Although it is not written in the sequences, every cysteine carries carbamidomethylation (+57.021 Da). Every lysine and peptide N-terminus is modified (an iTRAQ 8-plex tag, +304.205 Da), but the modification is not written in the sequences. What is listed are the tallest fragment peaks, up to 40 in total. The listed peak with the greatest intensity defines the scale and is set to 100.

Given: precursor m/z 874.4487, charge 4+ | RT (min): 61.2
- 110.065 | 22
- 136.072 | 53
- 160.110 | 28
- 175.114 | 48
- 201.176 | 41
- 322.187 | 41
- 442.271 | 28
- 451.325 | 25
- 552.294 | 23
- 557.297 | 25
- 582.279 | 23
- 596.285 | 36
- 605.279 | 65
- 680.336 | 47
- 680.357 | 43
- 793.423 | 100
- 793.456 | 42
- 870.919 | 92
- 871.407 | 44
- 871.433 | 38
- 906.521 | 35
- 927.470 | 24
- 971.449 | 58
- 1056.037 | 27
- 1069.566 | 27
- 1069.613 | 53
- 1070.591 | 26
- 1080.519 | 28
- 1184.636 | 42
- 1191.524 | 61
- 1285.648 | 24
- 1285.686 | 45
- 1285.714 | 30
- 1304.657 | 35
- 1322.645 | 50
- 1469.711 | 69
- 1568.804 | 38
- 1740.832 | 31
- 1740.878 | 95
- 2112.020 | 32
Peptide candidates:
* HDDSPDHTIFVGDLAADVTDYLLQETFR, very high
Calculated mass: 3493.6944 Da
Precursor error: +20.4 ppm
Intensity explained: 50%
Bond coverage: 15 of 27
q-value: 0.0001
Precursor neutral mass: 3493.766 Da
Order taken from the database: D3-D6, H7-T8, G12-D13, A15-V18, T19-D20, Q24-T26, F27-R28
Fragment annotation:
m/z 322.187: y2
m/z 442.271: b1
m/z 557.297: b2
m/z 596.285: b8-H2O^2
m/z 605.279: b8^2
m/z 680.336: y5
m/z 793.423: y6
m/z 870.919: b13^2
m/z 906.521: y7
m/z 927.470: b14^2
m/z 971.449: b6
m/z 1069.566: y8
m/z 1191.524: b8-H2O
m/z 1285.648: y10
m/z 1322.645: b9
m/z 1469.711: b10
m/z 1568.804: b11
m/z 1740.832: b13

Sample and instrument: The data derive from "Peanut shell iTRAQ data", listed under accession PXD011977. Sample origin: Arachis hypogaea. The proteins had been digested by trypsin. Recorded on TripleTOF 5600.